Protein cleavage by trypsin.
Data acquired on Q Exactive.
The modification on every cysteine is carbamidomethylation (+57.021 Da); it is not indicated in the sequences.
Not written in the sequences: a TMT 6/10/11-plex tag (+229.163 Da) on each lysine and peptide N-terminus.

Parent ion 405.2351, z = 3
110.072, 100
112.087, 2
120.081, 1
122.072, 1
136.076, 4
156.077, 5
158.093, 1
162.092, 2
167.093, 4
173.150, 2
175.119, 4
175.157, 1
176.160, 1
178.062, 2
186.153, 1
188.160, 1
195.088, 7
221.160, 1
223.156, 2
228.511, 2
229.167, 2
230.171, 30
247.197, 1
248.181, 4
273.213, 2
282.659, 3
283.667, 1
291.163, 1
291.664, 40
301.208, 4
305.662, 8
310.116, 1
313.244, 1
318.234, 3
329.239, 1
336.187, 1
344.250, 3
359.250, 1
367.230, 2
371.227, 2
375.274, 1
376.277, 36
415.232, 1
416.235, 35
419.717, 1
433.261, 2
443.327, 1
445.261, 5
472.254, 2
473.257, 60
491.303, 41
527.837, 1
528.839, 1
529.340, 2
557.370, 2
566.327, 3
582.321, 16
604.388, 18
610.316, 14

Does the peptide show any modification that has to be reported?
The answer is no.

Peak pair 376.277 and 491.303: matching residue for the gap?
The separation is 115.026, consistent with aspartate (D) at residue mass 115.027.

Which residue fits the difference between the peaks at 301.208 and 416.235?
The spacing comes out at 115.027. That corresponds to aspartate (D), residue mass 115.027.

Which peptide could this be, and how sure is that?
ADGHIDK
Estimated confidence: 0.99

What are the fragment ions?
Imm-H 110.07
b3 473.26
y2 491.30
y1 376.28
b2 416.24
tag ion 230.17
y3 604.39
a4 582.32
b4 610.32
b4 2+ 305.66
int(GH) 195.09
a3 445.26
int(GH-CO) 167.09
b1 301.21
a1 273.21
y4 2+ 371.23
b6 2+ 419.72
int(DGH) 310.12
y1-NH3 359.25

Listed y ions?
y1, y2, y3 and y4.

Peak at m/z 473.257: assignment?
The peak at m/z 473.257 is assigned to b3, which represents the first 3 residues (ADG), charge 1+.